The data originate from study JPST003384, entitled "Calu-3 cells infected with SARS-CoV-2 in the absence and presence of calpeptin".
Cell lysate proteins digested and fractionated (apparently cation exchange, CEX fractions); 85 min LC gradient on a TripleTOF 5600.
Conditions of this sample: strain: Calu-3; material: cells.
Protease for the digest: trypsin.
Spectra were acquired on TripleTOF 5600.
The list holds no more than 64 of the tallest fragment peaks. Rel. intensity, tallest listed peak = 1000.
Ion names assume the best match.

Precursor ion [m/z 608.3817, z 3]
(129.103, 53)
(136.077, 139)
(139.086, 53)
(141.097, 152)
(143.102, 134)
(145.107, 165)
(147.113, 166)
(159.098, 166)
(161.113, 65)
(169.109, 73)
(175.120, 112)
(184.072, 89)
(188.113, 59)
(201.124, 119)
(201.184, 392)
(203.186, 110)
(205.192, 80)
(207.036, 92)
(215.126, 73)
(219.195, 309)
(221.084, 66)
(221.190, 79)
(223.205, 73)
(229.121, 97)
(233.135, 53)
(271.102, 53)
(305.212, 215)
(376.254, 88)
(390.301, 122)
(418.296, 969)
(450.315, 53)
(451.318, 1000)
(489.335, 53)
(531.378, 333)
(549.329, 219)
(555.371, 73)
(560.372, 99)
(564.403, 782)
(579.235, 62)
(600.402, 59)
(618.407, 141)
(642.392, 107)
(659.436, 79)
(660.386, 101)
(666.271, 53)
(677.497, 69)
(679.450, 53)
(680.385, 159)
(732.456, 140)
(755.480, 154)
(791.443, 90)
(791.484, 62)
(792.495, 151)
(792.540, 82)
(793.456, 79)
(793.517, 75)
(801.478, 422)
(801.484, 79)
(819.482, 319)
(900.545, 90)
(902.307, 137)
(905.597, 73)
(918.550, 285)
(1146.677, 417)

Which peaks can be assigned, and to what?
[(451.318, "y1"), (418.296, "b1"), (564.403, "y2"), (801.478, "b6-18"), (1146.677, "b9"), (531.378, "b2"), (819.482, "b6"), (918.550, "b7"), (305.212, "whole tag"), (618.407, "b3"), (732.456, "b5"), (390.301, "a1"), (201.124, "internal LS"), (900.545, "b7-18"), (905.597, "y5"), (677.497, "y3"), (600.402, "b3-18")]

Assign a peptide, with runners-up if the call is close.
[+304.2054]-LLSGGSVLDIIK[+304.2054]
Probability: 0.90

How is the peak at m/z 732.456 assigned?
The signal at m/z 732.456 corresponds to b5, namely the first 5 residues (LLSGG), charge 1+.

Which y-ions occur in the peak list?
y1, y2, y3 and y5.

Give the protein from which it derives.
Serine/threonine-protein kinase OSR1 (OXSR1, O95747), residues 94 to 105.

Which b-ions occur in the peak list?
b1, b2, b3, b5, b6, b7 and b9.